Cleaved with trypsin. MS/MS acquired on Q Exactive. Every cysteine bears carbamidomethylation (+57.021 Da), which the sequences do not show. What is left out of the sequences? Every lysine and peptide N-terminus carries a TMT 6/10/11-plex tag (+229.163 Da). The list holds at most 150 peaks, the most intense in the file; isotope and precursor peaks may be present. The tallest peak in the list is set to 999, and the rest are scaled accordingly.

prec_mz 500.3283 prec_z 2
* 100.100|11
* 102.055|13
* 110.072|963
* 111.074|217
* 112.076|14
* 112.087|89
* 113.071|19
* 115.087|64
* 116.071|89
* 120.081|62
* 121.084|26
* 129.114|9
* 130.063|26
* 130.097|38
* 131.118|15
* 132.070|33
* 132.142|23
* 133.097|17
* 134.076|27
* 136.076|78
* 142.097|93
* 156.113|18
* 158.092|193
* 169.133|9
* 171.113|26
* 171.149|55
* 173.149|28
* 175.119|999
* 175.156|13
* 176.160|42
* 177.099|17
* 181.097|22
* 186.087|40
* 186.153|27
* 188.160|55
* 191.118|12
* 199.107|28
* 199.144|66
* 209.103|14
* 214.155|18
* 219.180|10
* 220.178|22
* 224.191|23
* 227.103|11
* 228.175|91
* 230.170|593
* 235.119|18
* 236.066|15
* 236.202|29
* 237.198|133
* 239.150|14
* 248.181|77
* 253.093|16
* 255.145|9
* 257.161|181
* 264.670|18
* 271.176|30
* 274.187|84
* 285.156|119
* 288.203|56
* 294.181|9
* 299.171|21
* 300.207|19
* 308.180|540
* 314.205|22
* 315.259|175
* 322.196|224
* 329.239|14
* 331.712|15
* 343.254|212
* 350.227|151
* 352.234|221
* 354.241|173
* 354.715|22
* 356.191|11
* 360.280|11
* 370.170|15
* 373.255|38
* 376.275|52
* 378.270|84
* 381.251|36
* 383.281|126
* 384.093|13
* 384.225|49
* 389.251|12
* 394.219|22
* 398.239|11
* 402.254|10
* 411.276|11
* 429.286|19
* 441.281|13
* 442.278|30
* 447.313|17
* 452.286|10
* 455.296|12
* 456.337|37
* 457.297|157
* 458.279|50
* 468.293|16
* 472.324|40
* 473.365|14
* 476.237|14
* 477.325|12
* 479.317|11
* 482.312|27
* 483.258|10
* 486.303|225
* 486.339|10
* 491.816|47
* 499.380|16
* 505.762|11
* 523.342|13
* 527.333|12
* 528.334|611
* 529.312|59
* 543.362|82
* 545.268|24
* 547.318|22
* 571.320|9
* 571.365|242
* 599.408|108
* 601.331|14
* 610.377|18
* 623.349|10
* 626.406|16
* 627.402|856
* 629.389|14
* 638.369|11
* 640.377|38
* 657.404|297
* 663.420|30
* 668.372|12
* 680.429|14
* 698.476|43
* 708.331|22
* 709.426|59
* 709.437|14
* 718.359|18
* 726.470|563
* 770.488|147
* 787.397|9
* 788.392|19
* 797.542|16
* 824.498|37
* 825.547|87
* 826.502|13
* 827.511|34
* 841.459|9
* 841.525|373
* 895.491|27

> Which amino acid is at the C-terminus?
R, arginine.

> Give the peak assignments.
175.119: y1 | 274.187: y2 | 373.255: y3 | 472.324: y4 | 543.362: y5 | 657.404: y6 | 343.254: b1 | 457.297: b2 | 528.334: b3 | 627.402: b4 | 726.470: b5 | 825.547: b6 | 158.092: y1-NH3 | 257.161: y2-NH3 | 455.296: y4-NH3 | 640.377: y6-NH3 | 610.377: b4-NH3 | 709.437: b5-NH3 | 315.259: a1 | 599.408: a4 | 698.476: a5 | 797.542: a6 | 491.816: precursor-NH3++ | 171.113: internal AV | 171.149: internal VV-CO | 186.087: internal NA | 199.144: internal VV | 285.156: internal NAV | 384.225: internal NAVV | 112.087: Imm-R-NH3 | 129.114: Imm-R | 230.170: whole tag

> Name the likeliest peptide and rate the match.
INAVVVR
Chance of being right: 99%
Other possibilities: none

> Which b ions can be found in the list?
b1, b2, b3, b4, b5 and b6.

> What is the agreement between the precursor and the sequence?
Referenced to the computed m/z of 500.3293, the error is -1.9 ppm.